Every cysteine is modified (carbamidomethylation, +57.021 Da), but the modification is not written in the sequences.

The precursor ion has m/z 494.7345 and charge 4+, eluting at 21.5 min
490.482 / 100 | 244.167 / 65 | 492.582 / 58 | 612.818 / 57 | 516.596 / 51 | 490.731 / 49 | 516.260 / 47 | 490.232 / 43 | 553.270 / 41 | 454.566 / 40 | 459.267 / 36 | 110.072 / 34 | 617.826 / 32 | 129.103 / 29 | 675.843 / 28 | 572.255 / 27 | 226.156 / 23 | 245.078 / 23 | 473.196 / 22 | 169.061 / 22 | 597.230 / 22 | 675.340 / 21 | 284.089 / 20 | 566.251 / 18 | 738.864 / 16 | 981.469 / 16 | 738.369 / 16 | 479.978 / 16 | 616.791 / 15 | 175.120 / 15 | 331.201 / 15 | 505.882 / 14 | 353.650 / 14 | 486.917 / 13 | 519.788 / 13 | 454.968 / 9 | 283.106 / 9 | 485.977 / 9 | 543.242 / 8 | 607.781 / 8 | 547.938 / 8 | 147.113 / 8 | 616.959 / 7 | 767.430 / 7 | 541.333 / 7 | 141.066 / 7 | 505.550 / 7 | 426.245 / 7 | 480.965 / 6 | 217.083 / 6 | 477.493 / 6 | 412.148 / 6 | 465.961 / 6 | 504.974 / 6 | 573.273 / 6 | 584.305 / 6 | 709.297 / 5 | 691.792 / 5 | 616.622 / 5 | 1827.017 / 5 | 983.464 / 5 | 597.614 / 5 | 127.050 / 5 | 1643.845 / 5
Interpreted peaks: {"147.113": "y1+ +K", "244.167": "y2+ +P", "331.201": "y3+ +S", "541.333": "y5+ +PL", "767.430": "y7+ +PE", "519.788": "y9++ +DR", "584.305": "y10++ +E", "612.818": "y11++ +G", "454.566": "y12+++ +H", "738.369": "y14++ +GG", "492.582": "y14+++", "516.260": "y15+++ +A", "597.614": "y17+++ +DE", "616.622": "y18+++ +G", "129.103": "y1-H2O+", "226.156": "y2-H2O+", "169.061": "b2-NH3+", "283.106": "b3-H2O+", "284.089": "b3-NH3+", "412.148": "b4-H2O+", "597.230": "b7-H2O+", "709.297": "b14-H2O++", "490.232": "prec-H2O++++", "490.482": "prec-NH3++++", "217.083": "internal DE-CO", "245.078": "internal DE", "110.072": "immonium H", "490.731": "prec-NH3++++ isotope", "516.596": "y15+++ isotope", "616.959": "y18+++ isotope", "738.864": "y14++ isotope"}
What it could be:
#1 QGDEAGGHGEDRPEPLSPK, confident
Mods: none | Monoisotopic mass: 1974.9031 Da | Backbone bonds with an ion: 13 of 18 | Species: Homo sapiens | Precursor neutral mass: 1974.909 Da

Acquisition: Origin (species): Homo sapiens. How were the ions fragmented? By HCD.